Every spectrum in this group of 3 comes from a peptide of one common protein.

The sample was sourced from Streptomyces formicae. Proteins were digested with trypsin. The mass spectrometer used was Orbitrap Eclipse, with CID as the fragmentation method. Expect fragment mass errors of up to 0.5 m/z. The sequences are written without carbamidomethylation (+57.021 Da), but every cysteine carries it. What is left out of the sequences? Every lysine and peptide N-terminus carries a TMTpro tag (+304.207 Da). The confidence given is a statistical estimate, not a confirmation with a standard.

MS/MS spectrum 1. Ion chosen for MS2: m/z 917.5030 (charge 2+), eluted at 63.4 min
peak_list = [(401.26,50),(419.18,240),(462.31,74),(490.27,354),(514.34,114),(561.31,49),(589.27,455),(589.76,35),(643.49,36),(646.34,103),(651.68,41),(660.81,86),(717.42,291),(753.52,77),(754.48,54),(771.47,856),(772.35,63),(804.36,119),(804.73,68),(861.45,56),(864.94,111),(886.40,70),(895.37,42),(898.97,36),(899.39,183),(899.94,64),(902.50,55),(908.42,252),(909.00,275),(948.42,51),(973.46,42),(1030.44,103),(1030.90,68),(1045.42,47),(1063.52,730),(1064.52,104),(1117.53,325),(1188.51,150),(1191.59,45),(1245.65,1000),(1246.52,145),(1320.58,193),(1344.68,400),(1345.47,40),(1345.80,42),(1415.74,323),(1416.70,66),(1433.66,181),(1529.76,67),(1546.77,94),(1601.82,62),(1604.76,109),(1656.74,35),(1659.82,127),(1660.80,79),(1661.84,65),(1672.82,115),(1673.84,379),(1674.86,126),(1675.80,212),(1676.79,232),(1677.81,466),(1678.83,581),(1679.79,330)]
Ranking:
#1 NAVGASGSDQEILLR - firm, 99%
Peak labels:
  401.26 y3
  419.18 b1
  462.31 a2
  490.27 b2
  514.34 y4
  561.31 a3
  589.27 b3
  643.49 y5
  646.34 b4
  717.42 b5
  753.52 y6-H2O
  771.47 y6
  772.35 y6 iso1
  804.36 b6
  861.45 b7
  886.40 y7
  908.42 prec-H2O^2
  948.42 b8
  973.46 y8
  1030.44 y9
  1045.42 b9-H2O
  1063.52 b9
  1064.52 b9 iso1
  1117.53 y10
  1188.51 y11
  1191.59 b10
  1245.65 y12
  1246.52 y12 iso1
  1320.58 b11
  1344.68 y13
  1415.74 y14
  1433.66 b12
  1529.76 b13-NH3
  1546.77 b13
  1659.82 b14
  1660.80 b14 iso1

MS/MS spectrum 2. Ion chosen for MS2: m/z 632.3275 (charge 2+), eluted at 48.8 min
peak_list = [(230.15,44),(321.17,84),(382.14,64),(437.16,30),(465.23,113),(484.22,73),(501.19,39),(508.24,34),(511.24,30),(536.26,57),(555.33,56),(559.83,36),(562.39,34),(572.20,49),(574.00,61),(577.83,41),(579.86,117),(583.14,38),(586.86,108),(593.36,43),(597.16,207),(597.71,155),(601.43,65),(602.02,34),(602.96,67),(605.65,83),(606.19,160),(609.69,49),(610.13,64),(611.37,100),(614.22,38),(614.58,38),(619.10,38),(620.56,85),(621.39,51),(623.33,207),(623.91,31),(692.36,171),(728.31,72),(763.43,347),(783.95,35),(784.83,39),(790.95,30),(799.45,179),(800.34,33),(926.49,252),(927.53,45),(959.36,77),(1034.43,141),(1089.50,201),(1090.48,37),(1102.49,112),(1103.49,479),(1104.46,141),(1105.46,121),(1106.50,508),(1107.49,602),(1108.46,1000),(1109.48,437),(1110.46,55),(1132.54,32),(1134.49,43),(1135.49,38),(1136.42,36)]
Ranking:
#1 CAGVAYYR - firm, 99%
Peak labels:
  321.17 y2-NH3
  437.16 a1
  465.23 b1
  484.22 y3-NH3
  501.19 y3
  508.24 a2
  536.26 b2
  555.33 y4-NH3
  572.20 y4
  593.36 b3
  623.33 prec-H2O^2
  692.36 b4
  728.31 y6
  763.43 b5
  799.45 y7
  800.34 y7 iso1
  926.49 b6
  927.53 b6 iso1
  1089.50 b7
  1090.48 b7 iso1

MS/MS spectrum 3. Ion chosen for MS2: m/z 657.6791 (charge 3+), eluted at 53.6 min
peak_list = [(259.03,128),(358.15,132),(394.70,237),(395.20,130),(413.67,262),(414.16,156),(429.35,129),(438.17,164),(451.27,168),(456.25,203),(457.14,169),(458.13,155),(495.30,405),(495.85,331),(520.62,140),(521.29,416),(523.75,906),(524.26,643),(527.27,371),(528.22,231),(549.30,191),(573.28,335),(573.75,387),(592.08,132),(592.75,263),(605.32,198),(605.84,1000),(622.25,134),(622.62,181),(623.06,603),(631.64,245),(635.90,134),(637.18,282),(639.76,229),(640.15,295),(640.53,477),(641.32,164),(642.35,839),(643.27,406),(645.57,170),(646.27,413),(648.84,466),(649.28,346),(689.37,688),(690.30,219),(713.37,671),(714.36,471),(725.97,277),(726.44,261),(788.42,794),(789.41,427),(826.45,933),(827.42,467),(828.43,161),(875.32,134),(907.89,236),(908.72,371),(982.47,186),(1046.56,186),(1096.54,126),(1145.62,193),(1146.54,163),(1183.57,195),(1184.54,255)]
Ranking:
#1 TDPAVSGGGVLADAGSHR - firm, 99%
Peak labels:
  413.67 y8^2
  438.17 y4-H2O
  456.25 y4
  520.62 y11^2
  521.29 b2
  523.75 b9^2
  527.27 y5
  573.75 b10^2
  592.75 y13^2
  642.35 y6
  643.27 y6 iso1
  689.37 b4
  690.30 b4 iso1
  713.37 y7
  725.97 y16^2
  788.42 b5
  789.41 b5 iso1
  826.45 y8
  827.42 y8 iso1
  982.47 y10
  1046.56 b9
  1096.54 y12
  1145.62 b10
  1146.54 b10 iso1
  1183.57 y13

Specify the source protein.
Putative oxidoreductase (KY5_6963, A0A291QJU1).

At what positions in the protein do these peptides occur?
NAVGASGSDQEILLR (45-59), CAGVAYYR (109-116), TDPAVSGGGVLADAGSHR (157-174).

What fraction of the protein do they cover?
41 of 317 residues (13%).